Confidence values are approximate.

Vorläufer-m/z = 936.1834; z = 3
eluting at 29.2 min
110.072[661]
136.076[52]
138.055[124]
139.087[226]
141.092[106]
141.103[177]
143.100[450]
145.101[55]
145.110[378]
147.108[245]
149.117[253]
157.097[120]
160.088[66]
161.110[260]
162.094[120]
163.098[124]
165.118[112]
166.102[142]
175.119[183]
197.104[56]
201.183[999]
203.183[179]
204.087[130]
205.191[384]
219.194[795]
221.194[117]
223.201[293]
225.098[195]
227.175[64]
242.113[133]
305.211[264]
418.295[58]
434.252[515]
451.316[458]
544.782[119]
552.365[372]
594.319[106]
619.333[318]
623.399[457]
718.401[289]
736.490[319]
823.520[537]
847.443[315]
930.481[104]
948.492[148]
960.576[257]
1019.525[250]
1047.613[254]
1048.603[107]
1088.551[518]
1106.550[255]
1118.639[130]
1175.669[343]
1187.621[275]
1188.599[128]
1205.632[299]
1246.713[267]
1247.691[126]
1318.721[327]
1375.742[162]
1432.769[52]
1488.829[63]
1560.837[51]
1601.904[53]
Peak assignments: 451.32 is y1, 552.37 is y2, 623.40 is y3, 736.49 is y4, 823.52 is y5, 960.58 is y6, 1047.61 is y7, 1118.64 is y8, 1175.67 is y9, 1246.71 is y10, 1375.74 is y11, 1488.83 is y12, 1601.90 is y13, 434.25 is b1, 619.33 is b3, 718.40 is b4, 847.44 is b5, 948.49 is b6, 1019.53 is b7, 1106.55 is b8, 1205.63 is b9, 1318.72 is b10, 1560.84 is b12, 930.48 is b6-H2O, 1088.55 is b8-H2O, 1187.62 is b9-H2O, 1188.60 is b9-NH3, 197.10 is SH-CO internal, 225.10 is SH internal, 227.18 is LL internal, 110.07 is H immonium, 305.21 is cleaved tag
Match: (+304.21)-EGQVETASVLLEAGASHSLATK(+304.21)
Confidence: almost certain
Mods: an iTRAQ 8-plex tag on the N-terminus and an iTRAQ 8-plex tag on K22
Chemical formula: C107[13C]14H204N32[15N]2O41
Share of listed intensity explained: 56%
Bonds covered: 20 of 21
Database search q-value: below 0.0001
Source protein: Ankyrin 2 (ANK2, A0A3Q1ESW6)
Organism: Acanthochromis polyacanthus
Order not shown by the fragments: G2-Q3

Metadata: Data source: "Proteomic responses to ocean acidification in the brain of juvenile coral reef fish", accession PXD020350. The origin of the sample is Acanthochromis polyacanthus. Recorded for this sample: material: whole brain; time: juvenile, 5 weeks old; extract: protein, tryptic peptides, SCX fractionated; mixed channels: control and elevated CO2 (short-term, long-term, inter-generational) for sensitive and tolerant parental phenotypes. The protease here was trypsin. Mass spectrometer used: Q Exactive HF.